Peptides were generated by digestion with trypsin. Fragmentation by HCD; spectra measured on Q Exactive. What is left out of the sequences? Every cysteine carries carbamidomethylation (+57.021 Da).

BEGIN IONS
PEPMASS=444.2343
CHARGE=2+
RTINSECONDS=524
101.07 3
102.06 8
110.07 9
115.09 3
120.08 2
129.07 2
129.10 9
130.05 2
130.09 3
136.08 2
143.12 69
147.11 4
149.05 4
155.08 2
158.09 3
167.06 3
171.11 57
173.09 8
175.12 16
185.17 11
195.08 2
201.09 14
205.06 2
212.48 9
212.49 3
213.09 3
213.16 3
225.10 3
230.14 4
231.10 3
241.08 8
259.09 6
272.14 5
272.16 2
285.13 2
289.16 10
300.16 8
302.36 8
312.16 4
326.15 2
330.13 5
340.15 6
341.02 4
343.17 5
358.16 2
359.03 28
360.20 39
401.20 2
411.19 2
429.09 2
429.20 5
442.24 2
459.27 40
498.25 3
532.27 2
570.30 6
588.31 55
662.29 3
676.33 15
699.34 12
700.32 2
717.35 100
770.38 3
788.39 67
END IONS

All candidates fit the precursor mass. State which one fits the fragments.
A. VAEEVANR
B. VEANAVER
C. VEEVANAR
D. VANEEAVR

Which one? A, VAEEVANR.

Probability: 99%
Fragment assignments: 175.12 y1; 289.16 y2; 360.20 y3; 459.27 y4; 230.14 y4^2+; 588.31 y5; 717.35 y6; 788.39 y7; 171.11 b2; 300.16 b3; 429.20 b4; 158.09 y1-17; 272.14 y2-17; 343.17 y3-17; 442.24 y4-17; 570.30 y5-18; 699.34 y6-18; 700.32 y6-17; 770.38 y7-18; 411.19 b4-18; 143.12 a2; 272.16 a3; 401.20 a4; 173.09 internal AE-28; 201.09 internal AE; 231.10 internal EE-28; 241.08 internal EE-18; 259.09 internal EE; 330.13 internal AEE; 340.15 internal EEV-18; 358.16 internal EEV; 102.06 Imm-E